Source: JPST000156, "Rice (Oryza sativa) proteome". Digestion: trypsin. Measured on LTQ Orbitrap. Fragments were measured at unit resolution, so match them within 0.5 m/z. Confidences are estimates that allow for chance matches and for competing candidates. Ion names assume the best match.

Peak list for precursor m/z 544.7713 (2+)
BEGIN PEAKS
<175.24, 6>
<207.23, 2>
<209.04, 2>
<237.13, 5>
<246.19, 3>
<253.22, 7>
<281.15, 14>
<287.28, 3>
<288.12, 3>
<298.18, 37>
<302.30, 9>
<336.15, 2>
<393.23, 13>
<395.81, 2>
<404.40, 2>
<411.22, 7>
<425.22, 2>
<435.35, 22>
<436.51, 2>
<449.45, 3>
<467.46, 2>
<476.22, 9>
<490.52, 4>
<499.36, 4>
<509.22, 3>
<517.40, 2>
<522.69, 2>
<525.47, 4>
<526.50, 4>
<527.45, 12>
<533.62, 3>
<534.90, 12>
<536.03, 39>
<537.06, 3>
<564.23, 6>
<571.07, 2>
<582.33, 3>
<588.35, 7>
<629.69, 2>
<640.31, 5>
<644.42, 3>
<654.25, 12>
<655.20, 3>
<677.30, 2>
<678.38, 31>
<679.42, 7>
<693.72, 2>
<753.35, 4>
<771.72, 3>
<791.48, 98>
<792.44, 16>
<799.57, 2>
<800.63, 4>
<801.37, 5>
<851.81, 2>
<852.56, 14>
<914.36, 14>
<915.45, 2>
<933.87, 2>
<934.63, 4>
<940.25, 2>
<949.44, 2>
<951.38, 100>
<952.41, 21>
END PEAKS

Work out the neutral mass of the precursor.
1087.528 Da, obtained as 2 × (m/z − 1.00728).

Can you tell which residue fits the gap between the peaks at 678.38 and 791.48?
The observed gap, 113.10, agrees with the residue mass of leucine or isoleucine (L/I), 113.08.

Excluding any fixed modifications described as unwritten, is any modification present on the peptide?
Yes, the peptide bears carbamidomethylation on C2.

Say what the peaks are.
175.24 y1 | 298.18 b2 | 393.23 b3-H2O | 411.22 b3 | 435.35 y3 | 436.51 y3 iso1 | 476.22 y7++ | 536.03 parent-H2O++ | 654.25 b5 | 655.20 b5 iso1 | 678.38 y5 | 679.42 y5 iso1 | 791.48 y6 | 792.44 y6 iso1 | 801.37 b6 | 914.36 b7 | 915.45 b7 iso1 | 951.38 y7 | 952.41 y7 iso1

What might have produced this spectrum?
HC[+57.0215]INEFIR
Assignment confidence: 99%

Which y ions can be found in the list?
y1, y3, y5, y6 and y7.